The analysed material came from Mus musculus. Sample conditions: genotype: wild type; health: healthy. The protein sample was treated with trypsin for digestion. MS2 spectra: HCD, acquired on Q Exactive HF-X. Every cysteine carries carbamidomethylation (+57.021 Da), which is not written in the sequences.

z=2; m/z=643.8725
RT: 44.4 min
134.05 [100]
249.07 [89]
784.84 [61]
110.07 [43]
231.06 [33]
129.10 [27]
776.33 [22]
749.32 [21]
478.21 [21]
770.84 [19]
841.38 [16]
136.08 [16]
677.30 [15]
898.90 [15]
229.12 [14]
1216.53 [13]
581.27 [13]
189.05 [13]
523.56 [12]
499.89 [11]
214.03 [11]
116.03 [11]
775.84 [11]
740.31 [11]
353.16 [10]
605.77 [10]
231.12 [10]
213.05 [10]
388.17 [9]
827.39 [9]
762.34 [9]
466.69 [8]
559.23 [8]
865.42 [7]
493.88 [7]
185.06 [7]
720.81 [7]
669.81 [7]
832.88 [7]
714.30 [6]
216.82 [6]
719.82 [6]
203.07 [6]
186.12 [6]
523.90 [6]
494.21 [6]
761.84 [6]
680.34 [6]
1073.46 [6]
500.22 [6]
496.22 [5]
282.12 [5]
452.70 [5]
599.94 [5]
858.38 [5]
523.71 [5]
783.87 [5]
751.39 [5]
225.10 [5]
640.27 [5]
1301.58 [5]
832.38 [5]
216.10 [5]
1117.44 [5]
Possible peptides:
1. GKEIVLSAGSTPK (60%)
2. other (40%)
Fragment matches: 129.10 -> y1-H2O | 186.12 -> b2
Likely also present: DDKHGSYENAVHSGALDD (3+, m/z 643.95): 134.05 -> y1 | 231.06 -> b2 | 249.07 -> y2 | 496.22 -> b4 | 640.27 -> b6 | 714.30 -> y7 | 1216.53 -> b11